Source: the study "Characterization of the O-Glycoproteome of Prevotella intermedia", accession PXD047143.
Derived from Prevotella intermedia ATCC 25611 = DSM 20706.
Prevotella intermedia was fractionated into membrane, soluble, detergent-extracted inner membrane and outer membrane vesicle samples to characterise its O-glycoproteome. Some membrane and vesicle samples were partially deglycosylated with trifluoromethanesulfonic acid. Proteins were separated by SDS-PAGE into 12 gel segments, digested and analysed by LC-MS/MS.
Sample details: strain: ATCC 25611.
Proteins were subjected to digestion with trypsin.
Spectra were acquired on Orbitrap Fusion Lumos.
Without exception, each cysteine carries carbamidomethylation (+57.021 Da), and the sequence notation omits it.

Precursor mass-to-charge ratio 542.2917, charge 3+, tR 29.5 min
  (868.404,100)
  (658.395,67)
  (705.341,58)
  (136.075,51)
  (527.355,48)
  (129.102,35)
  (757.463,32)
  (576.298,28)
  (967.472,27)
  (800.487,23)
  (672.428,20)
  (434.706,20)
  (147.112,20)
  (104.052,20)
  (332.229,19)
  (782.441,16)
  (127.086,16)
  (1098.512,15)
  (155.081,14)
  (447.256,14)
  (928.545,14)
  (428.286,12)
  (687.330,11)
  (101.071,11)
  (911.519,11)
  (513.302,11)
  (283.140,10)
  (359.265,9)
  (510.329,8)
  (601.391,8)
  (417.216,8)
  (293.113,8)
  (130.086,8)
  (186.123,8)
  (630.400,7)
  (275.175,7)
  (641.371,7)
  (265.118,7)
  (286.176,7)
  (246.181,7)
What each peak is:
- y1 +K, 147.112
- y3 +GK, 332.229
- y4 +D, 447.256
- y5 +E, 576.298
- y6 +E, 705.341
- y7 +Y, 868.404
- y7^2, 434.706
- y8 +V, 967.472
- y9 +M, 1098.512
- b4, 428.286
- b5 +V, 527.355
- b6 +M, 658.395
- b7 +V, 757.463
- y1-H2O, 129.102
- y1-NH3, 130.086
- y6-H2O, 687.330
- b5-NH3, 510.329
- b6-NH3, 641.371
- a6, 630.400
- int GK, 186.123
- int YE-CO, 265.118
- int SVV, 286.176
- int YE, 293.113
- int SVVM, 417.216
- imm(M), 104.052
- imm(Y), 136.075
ID: KLSVVMVYEEDGKK
Assignment confidence: near certain
Modified residues: none; Monoisotopic mass: 1623.8542 Da; Precursor mass error: -0.6 ppm; Bonds covered: 9 of 13; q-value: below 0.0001; Neutral mass: 1623.853 Da; Order not fixed by the main ion series: K1-V4, G12-K13